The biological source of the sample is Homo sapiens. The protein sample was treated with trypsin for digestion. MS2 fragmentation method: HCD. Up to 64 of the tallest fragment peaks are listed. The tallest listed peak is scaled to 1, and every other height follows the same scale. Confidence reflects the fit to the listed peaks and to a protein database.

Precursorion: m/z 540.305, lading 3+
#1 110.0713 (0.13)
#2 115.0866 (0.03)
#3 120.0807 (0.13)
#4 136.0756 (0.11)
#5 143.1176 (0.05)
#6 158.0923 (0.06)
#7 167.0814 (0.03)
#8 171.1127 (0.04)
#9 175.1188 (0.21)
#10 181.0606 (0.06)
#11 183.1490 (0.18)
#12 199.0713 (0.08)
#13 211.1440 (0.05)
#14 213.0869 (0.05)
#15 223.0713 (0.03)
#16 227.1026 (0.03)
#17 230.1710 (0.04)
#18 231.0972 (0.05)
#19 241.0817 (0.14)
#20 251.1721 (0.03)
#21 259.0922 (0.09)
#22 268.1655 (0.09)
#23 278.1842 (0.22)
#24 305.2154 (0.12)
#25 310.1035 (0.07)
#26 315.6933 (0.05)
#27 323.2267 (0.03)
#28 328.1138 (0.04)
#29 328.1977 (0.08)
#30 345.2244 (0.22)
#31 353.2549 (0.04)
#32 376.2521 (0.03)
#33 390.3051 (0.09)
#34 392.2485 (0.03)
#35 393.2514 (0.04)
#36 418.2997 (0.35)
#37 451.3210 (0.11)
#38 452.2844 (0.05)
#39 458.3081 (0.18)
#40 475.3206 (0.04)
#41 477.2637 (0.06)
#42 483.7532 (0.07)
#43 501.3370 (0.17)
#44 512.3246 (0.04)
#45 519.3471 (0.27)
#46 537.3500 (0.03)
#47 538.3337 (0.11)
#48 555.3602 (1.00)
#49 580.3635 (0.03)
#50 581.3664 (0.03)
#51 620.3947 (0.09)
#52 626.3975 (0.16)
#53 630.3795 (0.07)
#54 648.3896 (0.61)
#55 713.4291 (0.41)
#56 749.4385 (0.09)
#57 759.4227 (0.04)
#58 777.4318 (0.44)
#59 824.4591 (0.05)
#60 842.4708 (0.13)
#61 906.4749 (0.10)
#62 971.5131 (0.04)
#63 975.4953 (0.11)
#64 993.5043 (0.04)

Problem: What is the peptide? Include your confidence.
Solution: {"[TMTpro]-LTEEESAPIGIR": 0.99}

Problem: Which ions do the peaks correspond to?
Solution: 143.1176 = internal-IG-CO | 158.0923 = y1-NH3+ | 171.1127 = internal-IG | 175.1188 = y1+ | 183.1490 = internal-PI-CO | 211.1440 = internal-PI | 213.0869 = internal-TE-H2O | 231.0972 = internal-TE | 241.0817 = internal-EE-H2O | 259.0922 = internal-EE | 268.1655 = internal-PIG | 278.1842 = y5++ | 305.2154 = intact tag | 328.1977 = y3-NH3+ | 345.2244 = y3+ | 390.3051 = a1+ | 418.2997 = b1+ | 458.3081 = y4+ | 501.3370 = b2-H2O+ | 519.3471 = b2+ | 538.3337 = y5-NH3+ | 555.3602 = y5+ | 620.3947 = a3+ | 626.3975 = y6+ | 630.3795 = b3-H2O+ | 648.3896 = b3+ | 713.4291 = y7+ | 749.4385 = a4+ | 759.4227 = b4-H2O+ | 777.4318 = b4+ | 824.4591 = y8-H2O+ | 842.4708 = y8+ | 906.4749 = b5+ | 971.5131 = y9+ | 975.4953 = b6-H2O+ | 993.5043 = b6+

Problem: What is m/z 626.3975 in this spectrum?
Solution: m/z 626.3975 corresponds to y6+, i.e. the last 6 residues (APIGIR), charge 1+.

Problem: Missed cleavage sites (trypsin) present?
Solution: None present.